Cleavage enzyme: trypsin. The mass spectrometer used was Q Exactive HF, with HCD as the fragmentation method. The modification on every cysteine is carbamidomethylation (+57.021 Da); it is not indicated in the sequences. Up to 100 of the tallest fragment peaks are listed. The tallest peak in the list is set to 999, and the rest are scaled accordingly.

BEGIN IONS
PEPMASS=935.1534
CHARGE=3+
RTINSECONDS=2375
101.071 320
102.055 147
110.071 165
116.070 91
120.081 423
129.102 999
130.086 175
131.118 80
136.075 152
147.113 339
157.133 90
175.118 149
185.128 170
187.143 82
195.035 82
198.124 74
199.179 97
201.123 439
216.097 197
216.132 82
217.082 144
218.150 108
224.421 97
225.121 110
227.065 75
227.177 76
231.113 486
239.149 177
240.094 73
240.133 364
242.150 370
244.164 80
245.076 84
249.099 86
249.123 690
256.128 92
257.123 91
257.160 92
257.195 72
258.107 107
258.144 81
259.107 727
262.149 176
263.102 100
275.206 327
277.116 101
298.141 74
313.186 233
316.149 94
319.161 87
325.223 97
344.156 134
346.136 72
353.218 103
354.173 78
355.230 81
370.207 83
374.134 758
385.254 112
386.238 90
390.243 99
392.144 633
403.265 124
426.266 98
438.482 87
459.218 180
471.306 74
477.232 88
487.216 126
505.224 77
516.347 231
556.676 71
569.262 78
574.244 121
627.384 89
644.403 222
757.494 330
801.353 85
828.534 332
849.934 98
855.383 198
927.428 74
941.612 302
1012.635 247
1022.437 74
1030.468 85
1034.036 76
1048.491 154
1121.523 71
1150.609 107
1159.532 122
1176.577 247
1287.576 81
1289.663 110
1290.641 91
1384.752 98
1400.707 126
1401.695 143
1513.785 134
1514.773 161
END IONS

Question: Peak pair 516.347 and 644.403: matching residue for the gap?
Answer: With a residue mass of 128.059, glutamine (Q) matches the gap of 128.056.

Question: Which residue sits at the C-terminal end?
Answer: That is lysine (K).

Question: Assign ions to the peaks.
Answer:
  129.102 y1-H2O
  374.134 b3-H2O
  259.107 b2-H2O
  249.123 a2
  392.144 b3
  120.081 imm F
  147.113 y1
  828.534 y7
  757.494 y6
  275.206 y2
  101.071 imm Q
  941.612 y8
  1012.635 y9
  313.186 QAL internal
  516.347 y4
  644.403 y5
  130.086 y1-NH3
  102.055 a1
  1513.785 y13
  344.156 SQQ internal
  487.216 b4-H2O
  403.265 y3
  1159.532 b10-H2O
  574.244 b5-H2O
  385.254 y3-H2O
  277.116 b2
  1384.752 y12
  426.266 LALQ internal
  316.149 DIS internal
  1290.641 b11
  386.238 y3-NH3
  627.384 y5-NH3
  477.232 a4
  370.207 QLQ internal
  355.230 LQL internal
  505.224 b4
  1034.036 y18-NH3++
  471.306 y8++
  298.141 DIS-H2O internal
  257.195 y2-H2O

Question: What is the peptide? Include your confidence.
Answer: {"EFDISQQNSKIEDEQALALQLQKK": 0.99}

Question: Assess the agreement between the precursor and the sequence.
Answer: Error in ppm: -0.6 (calculated m/z 935.1539).

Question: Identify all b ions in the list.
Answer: b2, b3, b4 and b11.

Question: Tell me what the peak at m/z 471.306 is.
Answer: That peak, m/z 471.306, is y8++: the last 8 residues (LALQLQKK), charge 2+.